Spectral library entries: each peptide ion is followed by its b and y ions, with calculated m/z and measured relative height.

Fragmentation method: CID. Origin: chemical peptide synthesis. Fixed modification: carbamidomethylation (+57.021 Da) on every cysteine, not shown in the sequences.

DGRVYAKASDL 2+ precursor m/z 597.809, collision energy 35
948.490 2 <b9>,
866.462 4 <y8>,
861.458 13 <b8>,
790.421 34 <b7>,
767.393 4 <y7>,
662.326 19 <b6>,
604.330 2 <y6>,
591.289 6 <b5>,
540.296 100 <y10²⁺>,
533.293 9 <y5>,
532.262 92 <b10²⁺>,
511.785 2 <y9²⁺>,
474.749 29 <b9²⁺>,
431.233 18 <b8²⁺>,
428.225 4 <b4>,
405.198 5 <y4>,
395.714 4 <b7²⁺>,
384.200 2 <y7²⁺>,
334.161 3 <y3>,
329.157 3 <b3>,
247.129 6 <y2>

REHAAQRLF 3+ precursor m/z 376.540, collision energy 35
705.404 13 <y6>,
634.367 48 <y5>,
565.284 5 <b5>,
563.330 71 <y4>,
494.247 10 <b4>,
481.768 11 <b8²⁺>,
435.271 11 <y3>,
425.226 17 <b7²⁺>,
423.210 100 <b3>,
421.735 8 <y7²⁺>,
353.206 19 <y6²⁺>,
347.175 5 <b6²⁺>,
317.687 8 <y5²⁺>,
286.151 12 <b2>,
283.146 28 <b5²⁺>,
282.169 5 <y4²⁺>,
279.170 3 <y2>,
247.627 69 <b4²⁺>,
212.109 42 <b3²⁺>,
166.086 13 <y1>

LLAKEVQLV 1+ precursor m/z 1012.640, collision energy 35
895.561 100 <b8>,
786.472 9 <y7>,
782.477 30 <b7>,
715.435 8 <y6>,
654.419 33 <b6>,
555.350 12 <b5>,
426.307 4 <b4>

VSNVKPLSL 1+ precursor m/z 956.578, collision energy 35
857.509 3 <y8>,
825.483 78 <b8>,
770.477 17 <y7>,
738.451 60 <b7>,
656.434 10 <y6>,
625.367 8 <b6>,
557.366 41 <y5>,
528.314 20 <b5>,
429.271 16 <y4>,
400.219 100 <b4>,
301.151 35 <b3>

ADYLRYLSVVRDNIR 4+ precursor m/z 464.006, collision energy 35
619.320 2 <b5>,
617.849 3 <y10²⁺>,
594.660 10 <y14³⁺>,
556.318 100 <y13³⁺>,
536.317 2 <y9²⁺>,
501.963 19 <y12³⁺>,
491.753 1 <b8²⁺>,
479.775 36 <y8²⁺>,
448.237 4 <b7²⁺>,
436.259 4 <y7²⁺>,
386.725 3 <y6²⁺>,
350.135 1 <b3>,
187.071 4 <b2>

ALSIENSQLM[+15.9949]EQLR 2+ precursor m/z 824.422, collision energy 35
1473.725 20 <b13>,
1463.716 7 <y12>,
1376.684 4 <y11>,
1360.641 23 <b12>,
1263.600 60 <y10>,
1232.583 13 <b11>,
1134.557 100 <y9>,
1103.540 22 <b10>,
1020.514 81 <y8>,
956.505 21 <b9>,
933.482 45 <y7>,
843.421 10 <b8>,
805.424 73 <y6>,
788.904 7 <y13²⁺>,
732.362 64 <y12²⁺>,
715.362 14 <b7>,
692.340 80 <y5>,
688.846 31 <y11²⁺>,
632.304 8 <y10²⁺>,
628.330 20 <b6>,
567.782 6 <y9²⁺>,
545.304 70 <y4>,
514.287 15 <b5>,
510.761 1 <y8²⁺>,
416.262 25 <y3>,
385.245 5 <b4>,
288.203 23 <y2>,
272.160 4 <b3>

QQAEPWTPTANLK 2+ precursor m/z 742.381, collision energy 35
1227.637 9 <y11>,
1156.600 6 <y10>,
1027.557 100 <y9>,
930.504 3 <y8>,
841.384 5 <b7>,
678.351 2 <y12²⁺>,
643.377 37 <y6>,
614.322 4 <y11²⁺>,
578.803 2 <y10²⁺>,
546.325 1 <y5>,
514.282 31 <y9²⁺>,
457.204 8 <b4>,
445.277 2 <y4>,
374.240 2 <y3>,
328.162 2 <b3>,
257.124 3 <b2>

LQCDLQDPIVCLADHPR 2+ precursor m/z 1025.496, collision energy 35
1808.842 2 <y15>,
1778.820 10 <b15>,
1648.811 2 <y14>,
1641.761 7 <b14>,
1533.784 6 <y13>,
1526.734 2 <b13>,
1455.697 2 <b12>,
1420.700 7 <y12>,
1342.613 1 <b11>,
1292.642 22 <y11>,
1182.582 9 <b10>,
1177.615 100 <y10>,
1083.514 4 <b9>,
1080.562 7 <y9>,
970.430 8 <b8>,
968.954 7 <y16²⁺>,
967.478 14 <y8>,
904.925 14 <y15²⁺>,
873.377 30 <b7>,
868.409 24 <y7>,
824.909 1 <y14²⁺>,
767.396 4 <y13²⁺>,
758.350 5 <b6>,
708.379 6 <y6>,
646.824 2 <y11²⁺>,
630.292 6 <b5>,
595.295 5 <y5>,
589.311 2 <y10²⁺>,
524.258 3 <y4>,
517.208 6 <b4>,
409.231 12 <y3>,
402.181 2 <b3>

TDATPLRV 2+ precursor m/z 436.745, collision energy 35
771.436 1 <y7>,
755.405 2 <b7>,
656.409 48 <y6>,
585.372 24 <y5>,
484.324 100 <y4>,
389.167 42 <b4>,
387.271 3 <y3>,
378.206 19 <b7²⁺>,
328.708 2 <y6²⁺>,
288.119 14 <b3>,
274.187 2 <y2>,
242.666 2 <y4²⁺>,
217.082 30 <b2>

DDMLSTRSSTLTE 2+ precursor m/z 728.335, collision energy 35
1308.610 7 <b12>,
1207.562 81 <b11>,
1094.478 38 <b10>,
993.431 27 <b9>,
981.485 38 <y9>,
906.399 12 <b8>,
894.453 14 <y8>,
819.367 19 <b7>,
793.405 9 <y7>,
670.822 31 <y12²⁺>,
663.265 7 <b6>,
654.809 100 <b12²⁺>,
637.304 62 <y6>,
613.308 11 <y11²⁺>,
604.285 19 <b11²⁺>,
562.218 6 <b5>,
550.272 5 <y5>,
547.788 2 <y10²⁺>,
547.743 2 <b10²⁺>,
491.246 2 <y9²⁺>,
475.186 10 <b4>,
463.240 9 <y4>,
453.703 2 <b8²⁺>,
397.206 1 <y7²⁺>,
362.192 20 <y3>,
249.108 29 <y2>,
231.061 4 <b2>

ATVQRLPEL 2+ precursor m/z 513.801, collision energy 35
895.500 7 <b8>,
854.509 11 <y7>,
766.457 2 <b7>,
755.441 24 <y6>,
669.404 100 <b6>,
627.382 16 <y5>,
556.320 13 <b5>,
478.282 5 <y8²⁺>,
471.281 13 <y4>,
448.253 63 <b8²⁺>,
427.758 39 <y7²⁺>,
400.219 4 <b4>,
383.732 13 <b7²⁺>,
358.197 83 <y3>,
335.206 1 <b6²⁺>,
261.145 1 <y2>,
173.092 3 <b2>

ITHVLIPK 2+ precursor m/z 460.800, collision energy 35
774.487 6 <b7>,
706.461 27 <y6>,
677.434 16 <b6>,
569.402 13 <y5>,
564.350 10 <b5>,
470.334 6 <y4>,
451.266 75 <b4>,
404.258 4 <y7²⁺>,
387.747 3 <b7²⁺>,
357.250 17 <y3>,
353.734 100 <y6²⁺>,
352.198 10 <b3>,
244.166 16 <y2>,
226.137 5 <b4²⁺>,
215.139 6 <b2>,
147.113 6 <y1>